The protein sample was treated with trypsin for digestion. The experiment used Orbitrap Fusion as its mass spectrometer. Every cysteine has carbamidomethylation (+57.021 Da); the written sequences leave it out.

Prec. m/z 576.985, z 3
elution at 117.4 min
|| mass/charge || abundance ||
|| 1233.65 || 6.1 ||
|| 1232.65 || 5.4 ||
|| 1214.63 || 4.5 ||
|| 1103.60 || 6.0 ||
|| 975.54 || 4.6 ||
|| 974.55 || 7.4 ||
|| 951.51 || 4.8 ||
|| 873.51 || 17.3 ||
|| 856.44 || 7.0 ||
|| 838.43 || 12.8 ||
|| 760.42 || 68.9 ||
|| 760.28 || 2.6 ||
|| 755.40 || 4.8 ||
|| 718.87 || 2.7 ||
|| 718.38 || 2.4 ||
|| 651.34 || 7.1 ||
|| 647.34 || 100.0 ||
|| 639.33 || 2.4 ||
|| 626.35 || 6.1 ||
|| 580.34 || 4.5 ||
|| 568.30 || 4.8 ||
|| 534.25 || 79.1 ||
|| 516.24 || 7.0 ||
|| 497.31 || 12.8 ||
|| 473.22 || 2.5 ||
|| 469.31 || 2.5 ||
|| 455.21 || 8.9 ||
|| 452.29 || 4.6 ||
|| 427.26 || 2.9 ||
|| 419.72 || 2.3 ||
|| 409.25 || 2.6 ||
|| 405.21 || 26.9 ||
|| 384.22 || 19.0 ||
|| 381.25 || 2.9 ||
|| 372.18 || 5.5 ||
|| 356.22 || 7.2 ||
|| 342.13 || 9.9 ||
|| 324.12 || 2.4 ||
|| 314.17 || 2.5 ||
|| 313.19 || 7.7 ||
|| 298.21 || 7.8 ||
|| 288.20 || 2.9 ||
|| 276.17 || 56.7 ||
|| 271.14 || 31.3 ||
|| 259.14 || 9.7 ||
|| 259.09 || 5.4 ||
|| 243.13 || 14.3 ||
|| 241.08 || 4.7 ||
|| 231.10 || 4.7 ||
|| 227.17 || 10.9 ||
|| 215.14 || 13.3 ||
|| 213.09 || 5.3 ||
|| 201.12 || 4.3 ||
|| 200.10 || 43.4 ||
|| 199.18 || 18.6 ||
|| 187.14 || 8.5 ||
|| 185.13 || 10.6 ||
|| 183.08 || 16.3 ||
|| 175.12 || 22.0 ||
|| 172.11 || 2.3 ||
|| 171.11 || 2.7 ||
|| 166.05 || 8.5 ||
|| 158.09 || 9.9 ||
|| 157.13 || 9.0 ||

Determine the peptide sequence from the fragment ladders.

Given a precursor m/z of 576.985 and a charge of 3+, the neutral mass equals 1727.933 Da.

y ions, from the C-terminus, starting at water plus a proton (19.018):
y1 175.12: +156.10 = R
y2 276.17: +101.05 = T
y3 405.21: +129.04 = E
y4 534.25: +129.04 = E
y5 647.34: +113.09 = L/I
y6 760.42: +113.08 = L/I
y7 873.51: +113.09 = L/I
y8 974.55: +101.04 = T
y9 1103.60: +129.05 = E
Intact peptide (MH+) less the final y ion: 625.34 = a gap, left open

With a proton (1.007) as the starting point, the b ladder from the N-terminus reads:
b2 200.10: +199.09 = maybe A + Q; order not shown
b3 271.14: +71.04 = A
b4 384.22: +113.08 = L/I
b5 497.31: +113.09 = L/I
b6 626.35: +129.04 = E
b7 755.40: +129.05 = E
b8 856.44: +101.04 = T

So far the sequence reads {199.09}ALLEETLLLEETR, with masses in place of the unread parts. Read L as L or I.

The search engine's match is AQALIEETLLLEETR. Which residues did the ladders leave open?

The gap of 199.09 is AQ, calculated 199.096.
Peptide mass: 1727.931 Da (calculated).

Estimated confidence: secure, 99%
Marked peaks: {"157.13": "AL-CO internal", "158.09": "y1-NH3", "172.11": "a2", "175.12": "y1", "183.08": "b2-NH3", "185.13": "AL internal", "187.14": "TL-CO internal", "199.18": "LI-CO internal", "200.10": "b2", "213.09": "ET-H2O internal", "215.14": "TL internal", "227.17": "LI internal", "231.10": "ET internal", "241.08": "EE-H2O internal", "243.13": "IE internal", "259.09": "EE internal", "259.14": "y2-NH3", "271.14": "b3", "276.17": "y2", "298.21": "ALI internal", "313.19": "QAL internal", "372.18": "IEE internal", "384.22": "b4", "405.21": "y3", "427.26": "ALIE internal", "469.31": "a5", "473.22": "IEET internal", "497.31": "b5", "516.24": "y4-H2O", "534.25": "y4", "626.35": "b6", "647.34": "y5", "755.40": "b7", "760.42": "y6", "838.43": "b8-H2O", "856.44": "b8", "873.51": "y7", "951.51": "b9-H2O", "974.55": "y8", "1103.60": "y9", "1214.63": "y10-H2O"}